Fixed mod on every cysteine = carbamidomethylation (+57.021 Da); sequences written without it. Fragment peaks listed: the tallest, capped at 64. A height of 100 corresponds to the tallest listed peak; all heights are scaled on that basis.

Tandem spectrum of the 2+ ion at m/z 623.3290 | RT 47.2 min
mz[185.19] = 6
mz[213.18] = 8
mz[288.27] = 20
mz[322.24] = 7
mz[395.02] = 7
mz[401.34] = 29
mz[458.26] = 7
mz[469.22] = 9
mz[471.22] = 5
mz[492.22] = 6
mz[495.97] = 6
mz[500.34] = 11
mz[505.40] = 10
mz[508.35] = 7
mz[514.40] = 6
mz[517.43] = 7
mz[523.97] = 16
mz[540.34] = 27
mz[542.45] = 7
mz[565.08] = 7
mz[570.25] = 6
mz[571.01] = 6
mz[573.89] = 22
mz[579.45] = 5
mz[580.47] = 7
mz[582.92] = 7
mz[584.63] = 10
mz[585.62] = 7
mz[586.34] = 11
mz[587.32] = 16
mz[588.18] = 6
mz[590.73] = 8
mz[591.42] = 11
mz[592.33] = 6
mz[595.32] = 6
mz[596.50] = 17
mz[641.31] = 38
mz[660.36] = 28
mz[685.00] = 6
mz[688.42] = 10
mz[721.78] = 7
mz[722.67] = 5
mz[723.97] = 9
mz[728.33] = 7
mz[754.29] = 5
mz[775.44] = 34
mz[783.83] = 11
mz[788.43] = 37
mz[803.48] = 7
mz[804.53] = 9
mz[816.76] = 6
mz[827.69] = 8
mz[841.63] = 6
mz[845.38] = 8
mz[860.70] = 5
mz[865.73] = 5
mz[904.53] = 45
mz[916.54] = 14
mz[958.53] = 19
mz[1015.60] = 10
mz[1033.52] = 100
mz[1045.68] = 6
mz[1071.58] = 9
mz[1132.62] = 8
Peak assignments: a2+ at 185.19 | b2+ at 213.18 | y2+ at 288.27 | y3+ at 401.34 | b4+ at 471.22 | y4+ at 500.34 | y8++ at 517.43 | y9++ at 573.89 | b5+ at 586.34 | y5+ at 660.36 | b6-H2O+ at 728.33 | y6+ at 775.44 | b7+ at 845.38 | y7+ at 904.53 | b8+ at 958.53 | y8-H2O+ at 1015.60 | y8+ at 1033.52 | b9+ at 1071.58
Likeliest peptide: VLEEDCVILR 99%
PTMs: only the fixed ones; Monoisotopic mass: 1244.6435 Da; Precursor error: -0.0 ppm; Protein: Low affinity immunoglobulin gamma Fc region receptor III-A (Fcgr3a, Q6XPU4); Location: 36-45; Protein's organism: Rattus norvegicus; Precursor neutral mass: 1244.643 Da; Residues whose order the peaks leave open: none

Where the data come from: The study's record names Mus musculus and Rattus norvegicus. Sample conditions: material: brain membrane fraction; treatment: affinity purification with anti-GRM4; method: Orbitrap Elite, CID top10. The proteins had been digested by trypsin. Fragmentation mode: CID. Fragment m/z values are accurate only to about 0.5.